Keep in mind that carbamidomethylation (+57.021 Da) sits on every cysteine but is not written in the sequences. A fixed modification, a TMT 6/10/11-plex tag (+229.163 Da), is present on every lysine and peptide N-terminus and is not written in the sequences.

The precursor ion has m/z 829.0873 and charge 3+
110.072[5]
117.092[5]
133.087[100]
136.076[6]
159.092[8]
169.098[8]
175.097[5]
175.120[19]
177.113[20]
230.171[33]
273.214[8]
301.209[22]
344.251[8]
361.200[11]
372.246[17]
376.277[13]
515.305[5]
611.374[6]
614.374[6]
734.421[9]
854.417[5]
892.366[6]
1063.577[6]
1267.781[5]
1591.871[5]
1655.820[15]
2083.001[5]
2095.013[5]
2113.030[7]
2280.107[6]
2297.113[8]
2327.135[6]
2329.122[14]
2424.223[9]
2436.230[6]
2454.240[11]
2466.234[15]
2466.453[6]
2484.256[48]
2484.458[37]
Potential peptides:
1. DVAVSSGSACTSASLEPSYVLR - 60%
2. none of these - 40%
Annotation: 136.076 (imm Y), 175.120 (y1), 230.171 (intact tag), 515.305 (b3), 614.374 (b4), 734.421 (y6), 1063.577 (y9)

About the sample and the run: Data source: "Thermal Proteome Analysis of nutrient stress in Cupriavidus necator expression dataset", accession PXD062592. The sample was prepared from Cupriavidus necator H16. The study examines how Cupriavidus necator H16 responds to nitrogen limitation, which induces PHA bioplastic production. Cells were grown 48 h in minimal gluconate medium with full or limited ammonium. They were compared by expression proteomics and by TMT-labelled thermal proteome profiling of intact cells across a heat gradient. Sample conditions: strain: H16; material: cells. The proteins were cleaved with trypsin. The instrument used was Q Exactive. Charge deconvolution was applied to those fragments whose charge was readable.